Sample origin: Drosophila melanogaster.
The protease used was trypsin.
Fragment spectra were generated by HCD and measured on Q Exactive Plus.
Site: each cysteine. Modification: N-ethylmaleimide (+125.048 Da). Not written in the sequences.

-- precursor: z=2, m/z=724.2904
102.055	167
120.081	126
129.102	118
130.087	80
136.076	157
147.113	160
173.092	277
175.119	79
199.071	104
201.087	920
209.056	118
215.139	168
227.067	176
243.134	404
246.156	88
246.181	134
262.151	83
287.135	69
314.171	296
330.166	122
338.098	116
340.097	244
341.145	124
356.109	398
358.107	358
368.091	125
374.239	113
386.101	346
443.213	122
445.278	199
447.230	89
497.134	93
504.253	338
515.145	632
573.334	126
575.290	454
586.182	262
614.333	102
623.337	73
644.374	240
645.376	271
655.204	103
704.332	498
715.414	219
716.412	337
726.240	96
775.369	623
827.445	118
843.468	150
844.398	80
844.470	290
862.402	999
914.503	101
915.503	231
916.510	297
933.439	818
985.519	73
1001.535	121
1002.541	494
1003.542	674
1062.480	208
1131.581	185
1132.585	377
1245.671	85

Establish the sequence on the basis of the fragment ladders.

The precursor ion (m/z 724.2904, charge 2+) has a neutral mass of 1446.566 Da.

y series | from C-terminus | start H2O + H+ (19.018):
y1 175.119: +156.101 = R
y2 262.151: +87.032 = S
y4 447.230: +185.079 = a mass that would fit A + N, or G + Q
y5 504.253: +57.023 = G
y6 575.290: +71.037 = A
y7 704.332: +129.042 = E
y8 775.369: +71.037 = A
y9 862.402: +87.033 = S
y10 933.439: +71.037 = A
y11 1062.480: +129.041 = E
From the final y ion to the full peptide (MH+): 385.09 = an unread stretch

b fragments, read from the N-terminus, starting with one proton (1.007):
b? 386.101: +385.094 = an unread stretch
b? 515.145: +129.044 = E
b? 586.182: +71.037 = A

Putting the steps together: {385.094}EASAEAG{185.079}SR. This is not a full sequence.

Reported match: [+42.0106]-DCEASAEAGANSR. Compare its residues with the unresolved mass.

385.094 = [+42.0106]-DC[+125.0477] (calculated 385.094)
185.079 = AN (calculated 185.080)
Calculated mass 1446.568 Da; observed 1446.566 Da.

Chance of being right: 0.85
Explained peaks: E immonium (102.055) | y1 (175.119) | y2 (262.151) | a2 (358.107) | b2-18 (368.091) | b2 (386.101) | y4 (447.230) | b3-18 (497.134) | y5 (504.253) | b3 (515.145) | y6 (575.290) | b4 (586.182) | b5-18 (655.204) | y7 (704.332) | b6-18 (726.240) | y8 (775.369) | y9-18 (844.398) | y9 (862.402) | y10 (933.439) | y11 (1062.480)